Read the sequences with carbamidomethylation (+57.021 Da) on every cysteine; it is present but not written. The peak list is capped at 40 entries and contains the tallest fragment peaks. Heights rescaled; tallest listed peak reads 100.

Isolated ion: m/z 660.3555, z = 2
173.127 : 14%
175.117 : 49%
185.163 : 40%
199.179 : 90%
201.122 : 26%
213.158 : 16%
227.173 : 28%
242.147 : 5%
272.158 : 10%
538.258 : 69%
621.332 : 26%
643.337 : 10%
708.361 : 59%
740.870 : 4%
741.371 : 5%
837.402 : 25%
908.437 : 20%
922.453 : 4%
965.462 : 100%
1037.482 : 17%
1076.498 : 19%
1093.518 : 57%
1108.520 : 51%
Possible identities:
1. IIQGAESGEFLR: high, 90%
Calculated mass: 1318.6881 Da
Backbone bonds with an ion: 7 of 11
Measured neutral mass: 1318.696 Da
Order taken from the database: G8-L11
Annotation:
- 175.117: y1
- 199.179: a2
- 227.173: b2
- 242.147: internal IQ
- 538.258: y10-H2O^2
- 621.332: y5
- 708.361: y6
- 837.402: y7
- 908.437: y8
- 965.462: y9
- 1076.498: y10-NH3
- 1093.518: y10

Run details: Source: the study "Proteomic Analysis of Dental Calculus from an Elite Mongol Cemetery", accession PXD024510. Sample details: organism: Homo sapiens; material: dental calculus (archaeological); extract: SP3 protein extraction, trypsin digest. Digestion protease: trypsin. Tandem mass spectra were obtained on Q Exactive.